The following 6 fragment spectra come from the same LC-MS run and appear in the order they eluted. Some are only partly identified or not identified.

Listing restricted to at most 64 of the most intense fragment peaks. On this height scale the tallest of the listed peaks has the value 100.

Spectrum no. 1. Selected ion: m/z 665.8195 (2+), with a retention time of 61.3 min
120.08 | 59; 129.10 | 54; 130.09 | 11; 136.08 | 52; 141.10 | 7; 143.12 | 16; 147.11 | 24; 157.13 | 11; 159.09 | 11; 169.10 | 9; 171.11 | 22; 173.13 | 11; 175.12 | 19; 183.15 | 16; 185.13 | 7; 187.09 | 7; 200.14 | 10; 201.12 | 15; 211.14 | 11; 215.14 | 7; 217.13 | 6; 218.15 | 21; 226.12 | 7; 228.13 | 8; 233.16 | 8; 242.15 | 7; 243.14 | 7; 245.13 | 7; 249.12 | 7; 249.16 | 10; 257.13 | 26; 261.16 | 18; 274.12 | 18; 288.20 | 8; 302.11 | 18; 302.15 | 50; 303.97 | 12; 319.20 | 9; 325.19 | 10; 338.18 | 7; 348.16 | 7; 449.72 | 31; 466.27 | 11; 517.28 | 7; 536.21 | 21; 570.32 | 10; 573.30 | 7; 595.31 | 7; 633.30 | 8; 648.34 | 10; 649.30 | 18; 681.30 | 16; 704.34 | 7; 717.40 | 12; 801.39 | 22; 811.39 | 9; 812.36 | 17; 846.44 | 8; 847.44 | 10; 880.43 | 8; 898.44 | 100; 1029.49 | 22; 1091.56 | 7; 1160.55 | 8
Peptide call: GLMMPPAHYDAK (confidence 99%)
Explained intensity: 48%; Bond coverage: 8 of 11; From protein: Annexin A6 (ANXA6, P08133); Measured neutral mass: 1329.624 Da
Assigned peaks:
120.08 | 59 [none]; 129.10 | 54 [y1-18]; 130.09 | 11 [y1-17]; 136.08 | 52 [immonium Y]; 141.10 | 7 [none]; 143.12 | 16 [a2]; 147.11 | 24 [y1]; 157.13 | 11 [none]; 159.09 | 11 [none]; 169.10 | 9 [none]; 171.11 | 22 [b2]; 173.13 | 11 [none]; 175.12 | 19 [none]; 183.15 | 16 [none]; 185.13 | 7 [none]; 187.09 | 7 [none]; 200.14 | 10 [y2-18]; 201.12 | 15 [y2-17]; 211.14 | 11 [none]; 215.14 | 7 [none]; 217.13 | 6 [none]; 218.15 | 21 [y2]; 226.12 | 7 [none]; 228.13 | 8 [none]; 233.16 | 8 [none]; 242.15 | 7 [none]; 243.14 | 7 [none]; 245.13 | 7 [none]; 249.12 | 7 [none]; 249.16 | 10 [none]; 257.13 | 26 [none]; 261.16 | 18 [none]; 274.12 | 18 [none]; 288.20 | 8 [none]; 302.11 | 18 [none]; 302.15 | 50 [b3]; 303.97 | 12 [none]; 319.20 | 9 [none]; 325.19 | 10 [none]; 338.18 | 7 [none]; 348.16 | 7 [none]; 449.72 | 31 [y8^2+]; 466.27 | 11 [none]; 517.28 | 7 [none]; 536.21 | 21 [none]; 570.32 | 10 [none]; 573.30 | 7 [none]; 595.31 | 7 [none]; 633.30 | 8 [y5]; 648.34 | 10 [none]; 649.30 | 18 [none]; 681.30 | 16 [int(PPAHYD)]; 704.34 | 7 [y6]; 717.40 | 12 [none]; 801.39 | 22 [y7]; 811.39 | 9 [none]; 812.36 | 17 [none]; 846.44 | 8 [none]; 847.44 | 10 [none]; 880.43 | 8 [y8-18]; 898.44 | 100 [y8]; 1029.49 | 22 [y9]; 1091.56 | 7 [none]; 1160.55 | 8 [none]

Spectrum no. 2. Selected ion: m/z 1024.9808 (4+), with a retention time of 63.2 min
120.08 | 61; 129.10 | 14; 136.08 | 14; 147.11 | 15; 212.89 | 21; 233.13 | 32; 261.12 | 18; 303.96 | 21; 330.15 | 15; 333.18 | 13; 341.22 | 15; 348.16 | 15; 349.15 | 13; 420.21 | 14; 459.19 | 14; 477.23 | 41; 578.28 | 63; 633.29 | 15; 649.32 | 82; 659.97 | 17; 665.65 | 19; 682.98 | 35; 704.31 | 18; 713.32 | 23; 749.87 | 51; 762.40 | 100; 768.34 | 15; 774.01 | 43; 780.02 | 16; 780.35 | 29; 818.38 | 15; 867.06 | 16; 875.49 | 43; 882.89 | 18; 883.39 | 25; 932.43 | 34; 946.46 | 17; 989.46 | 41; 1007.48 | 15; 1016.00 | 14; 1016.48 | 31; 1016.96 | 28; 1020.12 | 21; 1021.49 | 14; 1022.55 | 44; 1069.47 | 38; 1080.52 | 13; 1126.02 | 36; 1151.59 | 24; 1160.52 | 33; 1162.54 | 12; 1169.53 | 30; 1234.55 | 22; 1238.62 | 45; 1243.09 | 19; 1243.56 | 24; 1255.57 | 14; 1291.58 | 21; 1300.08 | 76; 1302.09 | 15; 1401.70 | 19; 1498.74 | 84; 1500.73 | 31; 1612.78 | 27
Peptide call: SN[+0.9840]NTSKPSHSVDAHTAEVNC[+57.0215]LSFNPYSEFILATGSADK (confidence 60%); SNN[+0.9840]TSKPSHSVDAHTAEVNC[+57.0215]LSFNPYSEFILATGSADK (confidence 30%)
Positional isomers that this scan does not fully resolve.
From protein: Histone-binding protein RBBP4 (RBBP4, Q09028); Measured neutral mass: 4095.894 Da
Assigned peaks under the best match:
120.08 | 61 [immonium F]; 129.10 | 14 [y1-18]; 136.08 | 14 [immonium Y]; 147.11 | 15 [y1]; 212.89 | 21 [none]; 233.13 | 32 [int(PY-28)]; 261.12 | 18 [int(PY)]; 303.96 | 21 [none]; 330.15 | 15 [int(PYS-18)]; 333.18 | 13 [y3]; 341.22 | 15 [none]; 348.16 | 15 [int(PYS)]; 349.15 | 13 [int(SFN)]; 420.21 | 14 [y4]; 459.19 | 14 [none]; 477.23 | 41 [y5]; 578.28 | 63 [y6]; 633.29 | 15 [b6]; 649.32 | 82 [y7]; 659.97 | 17 [b19^3+]; 665.65 | 19 [none]; 682.98 | 35 [none]; 704.31 | 18 [none]; 713.32 | 23 [b20^3+]; 749.87 | 51 [y14^2+]; 762.40 | 100 [y8]; 768.34 | 15 [none]; 774.01 | 43 [none]; 780.02 | 16 [b22^3+]; 780.35 | 29 [b22^3+ M+1]; 818.38 | 15 [b16^2+]; 867.06 | 16 [b24^3+]; 875.49 | 43 [y9]; 882.89 | 18 [b17^2+]; 883.39 | 25 [b17^2+ M+1]; 932.43 | 34 [b18^2+]; 946.46 | 17 [none]; 989.46 | 41 [b19^2+]; 1007.48 | 15 [none]; 1016.00 | 14 [none]; 1016.48 | 31 [none]; 1016.96 | 28 [none]; 1020.12 | 21 [none]; 1021.49 | 14 [none]; 1022.55 | 44 [y10]; 1069.47 | 38 [b20^2+]; 1080.52 | 13 [none]; 1126.02 | 36 [b21^2+]; 1151.59 | 24 [y11]; 1160.52 | 33 [b22-18^2+]; 1162.54 | 12 [none]; 1169.53 | 30 [b22^2+]; 1234.55 | 22 [b23-17^2+]; 1238.62 | 45 [y12]; 1243.09 | 19 [none]; 1243.56 | 24 [none]; 1255.57 | 14 [b12]; 1291.58 | 21 [b24-17^2+]; 1300.08 | 76 [b24^2+]; 1302.09 | 15 [none]; 1401.70 | 19 [y13]; 1498.74 | 84 [y14]; 1500.73 | 31 [none]; 1612.78 | 27 [y15]

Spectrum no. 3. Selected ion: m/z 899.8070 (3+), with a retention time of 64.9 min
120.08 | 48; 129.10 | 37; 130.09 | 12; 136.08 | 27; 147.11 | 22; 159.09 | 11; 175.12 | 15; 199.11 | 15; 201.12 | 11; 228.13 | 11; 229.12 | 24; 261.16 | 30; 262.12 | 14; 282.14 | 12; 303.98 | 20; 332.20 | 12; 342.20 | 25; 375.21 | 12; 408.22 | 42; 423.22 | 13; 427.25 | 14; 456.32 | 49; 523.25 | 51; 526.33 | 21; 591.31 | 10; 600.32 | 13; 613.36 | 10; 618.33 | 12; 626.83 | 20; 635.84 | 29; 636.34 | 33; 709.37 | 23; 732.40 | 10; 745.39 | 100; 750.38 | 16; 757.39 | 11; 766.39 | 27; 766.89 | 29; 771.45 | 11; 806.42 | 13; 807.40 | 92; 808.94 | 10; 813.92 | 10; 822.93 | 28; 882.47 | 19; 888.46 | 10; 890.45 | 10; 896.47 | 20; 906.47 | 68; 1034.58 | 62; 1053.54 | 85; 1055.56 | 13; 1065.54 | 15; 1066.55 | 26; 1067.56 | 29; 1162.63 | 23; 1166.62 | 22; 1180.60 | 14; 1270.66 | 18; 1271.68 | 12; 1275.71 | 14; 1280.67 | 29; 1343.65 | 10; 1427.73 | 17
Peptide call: KQKVEGTEPTTAFNLFVGNLN[+0.9840]FNK (confidence 99%)
Explained intensity: 62%; Bond coverage: 15 of 23; From protein: Nucleolin (NCL, P19338); Measured neutral mass: 2696.399 Da
Assigned peaks:
120.08 | 48 [b2-18^2+]; 129.10 | 37 [y1-18]; 130.09 | 12 [y1-17]; 136.08 | 27 [none]; 147.11 | 22 [y1]; 159.09 | 11 [none]; 175.12 | 15 [none]; 199.11 | 15 [int(PT)]; 201.12 | 11 [int(VE-28)]; 228.13 | 11 [int(NL)]; 229.12 | 24 [int(VE)]; 261.16 | 30 [y2]; 262.12 | 14 [int(FN)]; 282.14 | 12 [none]; 303.98 | 20 [none]; 332.20 | 12 [none]; 342.20 | 25 [none]; 375.21 | 12 [int(FNL)]; 408.22 | 42 [y3]; 423.22 | 13 [none]; 427.25 | 14 [none]; 456.32 | 49 [none]; 523.25 | 51 [y4]; 526.33 | 21 [none]; 591.31 | 10 [b11-18^2+]; 600.32 | 13 [b11^2+]; 613.36 | 10 [b5]; 618.33 | 12 [none]; 626.83 | 20 [b12-18^2+]; 635.84 | 29 [b12^2+]; 636.34 | 33 [y5]; 709.37 | 23 [b13^2+]; 732.40 | 10 [none]; 745.39 | 100 [none]; 750.38 | 16 [y6]; 757.39 | 11 [b14-18^2+]; 766.39 | 27 [b14^2+]; 766.89 | 29 [b14^2+ M+1]; 771.45 | 11 [b7]; 806.42 | 13 [none]; 807.40 | 92 [y7]; 808.94 | 10 [none]; 813.92 | 10 [b15-18^2+]; 822.93 | 28 [b15^2+]; 882.47 | 19 [b8-18]; 888.46 | 10 [none]; 890.45 | 10 [y16-18^2+]; 896.47 | 20 [b16^2+]; 906.47 | 68 [y8]; 1034.58 | 62 [none]; 1053.54 | 85 [y9]; 1055.56 | 13 [none]; 1065.54 | 15 [none]; 1066.55 | 26 [none]; 1067.56 | 29 [none]; 1162.63 | 23 [none]; 1166.62 | 22 [y10]; 1180.60 | 14 [none]; 1270.66 | 18 [b12]; 1271.68 | 12 [none]; 1275.71 | 14 [none]; 1280.67 | 29 [y11]; 1343.65 | 10 [none]; 1427.73 | 17 [y12]

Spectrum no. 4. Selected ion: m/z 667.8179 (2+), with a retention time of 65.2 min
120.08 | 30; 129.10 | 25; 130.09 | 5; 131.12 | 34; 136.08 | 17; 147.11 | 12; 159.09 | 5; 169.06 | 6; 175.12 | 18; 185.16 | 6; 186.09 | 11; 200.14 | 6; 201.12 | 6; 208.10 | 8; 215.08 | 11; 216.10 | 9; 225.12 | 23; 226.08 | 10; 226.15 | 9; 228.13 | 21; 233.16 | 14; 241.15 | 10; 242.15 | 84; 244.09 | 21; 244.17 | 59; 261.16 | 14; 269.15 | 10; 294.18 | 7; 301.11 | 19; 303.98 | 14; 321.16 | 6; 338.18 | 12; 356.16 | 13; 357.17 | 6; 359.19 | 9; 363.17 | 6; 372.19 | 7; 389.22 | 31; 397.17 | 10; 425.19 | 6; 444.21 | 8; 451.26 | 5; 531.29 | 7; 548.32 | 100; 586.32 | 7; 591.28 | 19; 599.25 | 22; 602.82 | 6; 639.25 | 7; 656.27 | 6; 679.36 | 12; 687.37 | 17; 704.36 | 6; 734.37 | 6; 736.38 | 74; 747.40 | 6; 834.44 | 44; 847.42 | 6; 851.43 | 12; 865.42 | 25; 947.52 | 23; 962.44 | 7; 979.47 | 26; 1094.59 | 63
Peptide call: unidentified
Measured neutral mass: 1333.621 Da

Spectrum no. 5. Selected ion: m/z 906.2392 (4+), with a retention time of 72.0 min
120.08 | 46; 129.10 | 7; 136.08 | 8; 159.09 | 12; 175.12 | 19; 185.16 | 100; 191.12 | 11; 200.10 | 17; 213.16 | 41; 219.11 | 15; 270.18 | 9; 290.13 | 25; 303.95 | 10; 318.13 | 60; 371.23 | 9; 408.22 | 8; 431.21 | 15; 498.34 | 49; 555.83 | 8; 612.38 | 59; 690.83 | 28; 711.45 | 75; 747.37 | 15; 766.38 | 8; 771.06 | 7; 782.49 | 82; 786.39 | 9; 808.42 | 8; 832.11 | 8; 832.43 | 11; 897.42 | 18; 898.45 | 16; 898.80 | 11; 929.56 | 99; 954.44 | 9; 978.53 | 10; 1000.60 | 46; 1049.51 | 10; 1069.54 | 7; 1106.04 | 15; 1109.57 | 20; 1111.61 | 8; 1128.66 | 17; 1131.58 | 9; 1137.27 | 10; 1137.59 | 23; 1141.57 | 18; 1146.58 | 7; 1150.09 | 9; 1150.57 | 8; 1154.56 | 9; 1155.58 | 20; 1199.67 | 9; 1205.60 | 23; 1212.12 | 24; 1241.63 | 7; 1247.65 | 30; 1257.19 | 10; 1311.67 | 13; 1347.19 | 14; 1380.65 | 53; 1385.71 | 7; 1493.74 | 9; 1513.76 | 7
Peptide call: VIGTLEEVHMPQN[+0.9840]GINHPGITALAQAFAVNPLLR (confidence 65%); VIGTLEEVHMPQNGIN[+0.9840]HPGITALAQAFAVNPLLR (confidence 15%)
Positional isomers that this scan does not fully resolve.
Measured neutral mass: 3620.928 Da
Assigned peaks under the best match:
120.08 | 46 [immonium F]; 129.10 | 7 [none]; 136.08 | 8 [none]; 159.09 | 12 [none]; 175.12 | 19 [y1]; 185.16 | 100 [a2]; 191.12 | 11 [int(AF-28)]; 200.10 | 17 [int(AQ)]; 213.16 | 41 [b2]; 219.11 | 15 [int(AF)]; 270.18 | 9 [b3]; 290.13 | 25 [none]; 303.95 | 10 [none]; 318.13 | 60 [none]; 371.23 | 9 [b4]; 408.22 | 8 [none]; 431.21 | 15 [none]; 498.34 | 49 [y4]; 555.83 | 8 [none]; 612.38 | 59 [y5]; 690.83 | 28 [none]; 711.45 | 75 [y6]; 747.37 | 15 [none]; 766.38 | 8 [none]; 771.06 | 7 [none]; 782.49 | 82 [y7]; 786.39 | 9 [none]; 808.42 | 8 [b23^3+]; 832.11 | 8 [b24^3+]; 832.43 | 11 [none]; 897.42 | 18 [none]; 898.45 | 16 [none]; 898.80 | 11 [none]; 929.56 | 99 [y8]; 954.44 | 9 [none]; 978.53 | 10 [b9]; 1000.60 | 46 [y9]; 1049.51 | 10 [none]; 1069.54 | 7 [b20^2+]; 1106.04 | 15 [none]; 1109.57 | 20 [b10]; 1111.61 | 8 [none]; 1128.66 | 17 [y10]; 1131.58 | 9 [none]; 1137.27 | 10 [y32^3+]; 1137.59 | 23 [y32^3+ M+1]; 1141.57 | 18 [none]; 1146.58 | 7 [b22-18^2+]; 1150.09 | 9 [none]; 1150.57 | 8 [none]; 1154.56 | 9 [none]; 1155.58 | 20 [b22^2+]; 1199.67 | 9 [none]; 1205.60 | 23 [none]; 1212.12 | 24 [b23^2+]; 1241.63 | 7 [none]; 1247.65 | 30 [b24^2+]; 1257.19 | 10 [y24^2+]; 1311.67 | 13 [b25^2+]; 1347.19 | 14 [b26^2+]; 1380.65 | 53 [none]; 1385.71 | 7 [none]; 1493.74 | 9 [none]; 1513.76 | 7 [none]

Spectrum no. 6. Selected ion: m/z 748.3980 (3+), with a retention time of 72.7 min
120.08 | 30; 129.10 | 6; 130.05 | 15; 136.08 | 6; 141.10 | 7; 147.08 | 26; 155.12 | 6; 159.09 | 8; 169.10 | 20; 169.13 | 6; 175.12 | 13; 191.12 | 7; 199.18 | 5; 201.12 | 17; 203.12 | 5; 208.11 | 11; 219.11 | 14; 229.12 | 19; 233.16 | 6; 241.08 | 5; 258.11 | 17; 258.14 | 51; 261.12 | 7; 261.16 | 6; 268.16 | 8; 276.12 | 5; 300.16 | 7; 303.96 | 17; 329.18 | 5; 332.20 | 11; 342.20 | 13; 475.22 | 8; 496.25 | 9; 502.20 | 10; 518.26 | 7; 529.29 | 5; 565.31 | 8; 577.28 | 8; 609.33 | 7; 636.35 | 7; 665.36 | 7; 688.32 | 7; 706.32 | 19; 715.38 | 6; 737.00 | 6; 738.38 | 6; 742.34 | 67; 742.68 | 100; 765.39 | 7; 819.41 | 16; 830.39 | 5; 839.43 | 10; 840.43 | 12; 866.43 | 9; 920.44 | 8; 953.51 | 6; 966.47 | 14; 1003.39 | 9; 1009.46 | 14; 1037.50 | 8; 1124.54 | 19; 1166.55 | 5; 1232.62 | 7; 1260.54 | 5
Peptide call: AFLADPSAFVAAAPVAAATTAAPAA (confidence 90%)
Explained intensity: 17%; Bond coverage: 7 of 24; From protein: Large ribosomal subunit protein uL10 (RPLP0, P05388); Measured neutral mass: 2242.172 Da
Assigned peaks:
120.08 | 30 [immonium F]; 129.10 | 6 [none]; 130.05 | 15 [none]; 136.08 | 6 [none]; 141.10 | 7 [none]; 147.08 | 26 [none]; 155.12 | 6 [none]; 159.09 | 8 [none]; 169.10 | 20 [none]; 169.13 | 6 [none]; 175.12 | 13 [none]; 191.12 | 7 [a2]; 199.18 | 5 [none]; 201.12 | 17 [none]; 203.12 | 5 [none]; 208.11 | 11 [none]; 219.11 | 14 [b2]; 229.12 | 19 [none]; 233.16 | 6 [none]; 241.08 | 5 [none]; 258.11 | 17 [none]; 258.14 | 51 [y3]; 261.12 | 7 [none]; 261.16 | 6 [none]; 268.16 | 8 [none]; 276.12 | 5 [none]; 300.16 | 7 [none]; 303.96 | 17 [none]; 329.18 | 5 [y4]; 332.20 | 11 [b3]; 342.20 | 13 [none]; 475.22 | 8 [none]; 496.25 | 9 [none]; 502.20 | 10 [none]; 518.26 | 7 [b5]; 529.29 | 5 [none]; 565.31 | 8 [none]; 577.28 | 8 [none]; 609.33 | 7 [none]; 636.35 | 7 [none]; 665.36 | 7 [none]; 688.32 | 7 [none]; 706.32 | 19 [none]; 715.38 | 6 [none]; 737.00 | 6 [none]; 738.38 | 6 [none]; 742.34 | 67 [none]; 742.68 | 100 [none]; 765.39 | 7 [none]; 819.41 | 16 [none]; 830.39 | 5 [none]; 839.43 | 10 [none]; 840.43 | 12 [none]; 866.43 | 9 [none]; 920.44 | 8 [b9]; 953.51 | 6 [none]; 966.47 | 14 [none]; 1003.39 | 9 [none]; 1009.46 | 14 [none]; 1037.50 | 8 [none]; 1124.54 | 19 [none]; 1166.55 | 5 [none]; 1232.62 | 7 [b13]; 1260.54 | 5 [none]

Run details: The sample material stems from Homo sapiens. Experimental condition: strain: RD cell line; EV-A71 strain H; material: cells; medium: DMEM with 2% FBS; treatment: EV-A71 infection + vehicle (PBS); dose: MOI 0.01; time: 24 h. Protein cleavage by trypsin. Tandem mass spectra were obtained on Q Exactive HF by means of HCD fragmentation.